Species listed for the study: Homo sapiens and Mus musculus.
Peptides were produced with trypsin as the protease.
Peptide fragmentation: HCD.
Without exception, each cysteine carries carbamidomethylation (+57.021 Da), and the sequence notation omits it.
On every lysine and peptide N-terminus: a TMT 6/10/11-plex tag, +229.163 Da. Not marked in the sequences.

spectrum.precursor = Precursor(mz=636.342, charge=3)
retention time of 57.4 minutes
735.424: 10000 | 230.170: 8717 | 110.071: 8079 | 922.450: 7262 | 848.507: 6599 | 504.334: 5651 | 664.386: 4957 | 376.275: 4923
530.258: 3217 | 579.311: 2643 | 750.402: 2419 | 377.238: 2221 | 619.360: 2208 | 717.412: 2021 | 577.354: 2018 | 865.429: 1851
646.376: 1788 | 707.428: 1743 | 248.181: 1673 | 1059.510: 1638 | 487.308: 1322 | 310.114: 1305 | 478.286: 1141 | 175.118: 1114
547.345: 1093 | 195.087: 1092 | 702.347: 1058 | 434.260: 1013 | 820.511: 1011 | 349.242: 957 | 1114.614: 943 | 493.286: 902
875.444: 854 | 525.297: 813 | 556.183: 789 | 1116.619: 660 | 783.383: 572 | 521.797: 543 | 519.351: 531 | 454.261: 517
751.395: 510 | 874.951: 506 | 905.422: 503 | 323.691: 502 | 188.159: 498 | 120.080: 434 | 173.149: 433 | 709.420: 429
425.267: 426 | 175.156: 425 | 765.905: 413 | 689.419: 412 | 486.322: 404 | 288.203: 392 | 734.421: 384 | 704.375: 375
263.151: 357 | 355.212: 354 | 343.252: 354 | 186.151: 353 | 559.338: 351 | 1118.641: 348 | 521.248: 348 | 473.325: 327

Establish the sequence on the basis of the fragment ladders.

A precursor at m/z 636.342 with charge 3+ means a neutral mass of 1906.004 Da.

y ladder as read from the C-terminus, with water plus a proton (19.018) as the base:
y1 376.275: +357.257 = K(+229.16)
y2 504.334: +128.059 = Q
y3 619.360: +115.026 = D
y4 750.402: +131.042 = M
y5 865.429: +115.027 = D
y6 922.450: +57.021 = G
y7 1059.510: +137.060 = H
From the final y ion to the whole peptide (MH+): 847.50 = residues not identified by this step

Reading the b ions from the N-terminus, with a proton (1.007) as the start:
b1 377.238: +376.231 = F with the terminal +229.16
b2 478.286: +101.048 = T
b3 577.354: +99.068 = V
b4 664.386: +87.032 = S
b5 735.424: +71.038 = A
b6 848.507: +113.083 = L/I

FTVSALHGDMDQK is the matched peptide, and its calculated mass is 1906.002 Da. The ladders do not distinguish L from I.

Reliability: secure
Annotation:
* 735.424 = b5
* 230.170 = whole tag
* 110.071 = immonium H
* 922.450 = y6
* 848.507 = b6
* 504.334 = y2
* 664.386 = b4
* 376.275 = y1
* 530.258 = y7^2+
* 579.311 = b9^2+
* 750.402 = y4
* 377.238 = b1
* 619.360 = y3
* 717.412 = b5-18
* 577.354 = b3
* 865.429 = y5
* 646.376 = b4-18
* 707.428 = a5
* 1059.510 = y7
* 487.308 = y2-17
* 310.114 = internal HGD
* 478.286 = b2
* 195.087 = internal HG
* 702.347 = b11^2+
* 820.511 = a6
* 349.242 = a1
* 493.286 = b7^2+
* 521.797 = b8^2+
* 905.422 = y6-17
* 120.080 = immonium F
* 486.322 = y2-18
* 559.338 = b3-18
* 521.248 = y7-18^2+